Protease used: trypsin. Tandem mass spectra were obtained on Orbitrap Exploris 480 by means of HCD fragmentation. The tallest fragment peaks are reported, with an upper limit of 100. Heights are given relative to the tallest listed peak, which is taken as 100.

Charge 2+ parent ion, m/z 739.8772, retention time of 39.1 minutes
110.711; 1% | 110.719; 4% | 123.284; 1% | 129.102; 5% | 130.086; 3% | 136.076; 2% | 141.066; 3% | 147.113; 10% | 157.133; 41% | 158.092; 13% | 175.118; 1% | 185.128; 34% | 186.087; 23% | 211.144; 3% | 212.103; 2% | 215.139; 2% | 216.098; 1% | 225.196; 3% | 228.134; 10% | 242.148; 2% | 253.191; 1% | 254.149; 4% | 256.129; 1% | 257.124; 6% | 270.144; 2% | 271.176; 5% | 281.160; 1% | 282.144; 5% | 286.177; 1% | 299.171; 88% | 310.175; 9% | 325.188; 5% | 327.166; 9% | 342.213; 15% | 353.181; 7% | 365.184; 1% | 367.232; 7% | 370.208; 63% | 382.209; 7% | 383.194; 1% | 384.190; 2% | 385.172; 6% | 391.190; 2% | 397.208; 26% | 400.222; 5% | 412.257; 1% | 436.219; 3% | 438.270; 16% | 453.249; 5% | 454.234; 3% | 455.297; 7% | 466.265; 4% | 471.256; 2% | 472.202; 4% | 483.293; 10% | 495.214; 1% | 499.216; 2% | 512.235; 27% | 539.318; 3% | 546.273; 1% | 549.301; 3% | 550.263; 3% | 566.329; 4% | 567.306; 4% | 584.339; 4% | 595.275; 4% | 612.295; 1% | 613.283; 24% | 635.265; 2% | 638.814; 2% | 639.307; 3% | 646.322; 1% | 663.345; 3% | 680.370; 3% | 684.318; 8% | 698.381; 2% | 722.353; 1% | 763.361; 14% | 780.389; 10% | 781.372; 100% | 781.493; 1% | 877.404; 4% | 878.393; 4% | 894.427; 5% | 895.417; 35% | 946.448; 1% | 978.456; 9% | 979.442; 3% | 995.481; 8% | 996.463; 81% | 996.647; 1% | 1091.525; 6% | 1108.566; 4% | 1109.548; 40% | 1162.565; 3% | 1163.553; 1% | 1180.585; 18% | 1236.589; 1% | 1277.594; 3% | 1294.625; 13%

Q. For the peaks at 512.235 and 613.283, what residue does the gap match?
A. The separation is 101.048, consistent with threonine (T) at residue mass 101.048.

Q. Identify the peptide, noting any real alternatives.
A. ALNALTNPATN[Deamidated]SYK
Confidence in the match: 0.99

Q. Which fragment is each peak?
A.
y1-H2O: 129.10
y1-NH3: 130.09
imm(Y): 136.08
y1: 147.11
a2: 157.13
internal-NA-CO: 158.09
b2: 185.13
internal-NA: 186.09
internal-NP: 212.10
internal-LT: 215.14
internal-TN: 216.10
internal-LN: 228.13
internal-PAT: 270.14
a3: 271.18
b3-H2O: 281.16
b3-NH3: 282.14
internal-ALT: 286.18
b3: 299.17
y2: 310.18
a4: 342.21
b4-NH3: 353.18
b4: 370.21
internal-TNPA: 384.19
internal-PATN[Deamidated]: 385.17
y7 2+: 391.19
y3: 397.21
internal-LNAL: 412.26
a5: 455.30
b5-NH3: 466.27
internal-PATN[Deamidated]S: 472.20
b5: 483.29
y4-NH3: 495.21
y4: 512.24
y10-H2O 2+: 546.27
b6-H2O: 566.33
b6: 584.34
y5-H2O: 595.28
y5: 613.28
internal-PATN[Deamidated]SY: 635.27
y12-H2O 2+: 638.81
y12-NH3 2+: 639.31
b7-H2O: 680.37
y6: 684.32
b7: 698.38
y7-H2O: 763.36
y7: 781.37
y8-H2O: 877.40
y8-NH3: 878.39
y8: 895.42
y9-H2O: 978.46
y9-NH3: 979.44
y9: 996.46
y10: 1109.55
y11-H2O: 1162.57
y11-NH3: 1163.55
y11: 1180.59
y12-NH3: 1277.59
y12: 1294.63

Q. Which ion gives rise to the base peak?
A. You are looking at y7 at m/z 781.372, which corresponds to the last 7 residues (PATNSYK), charge 1+.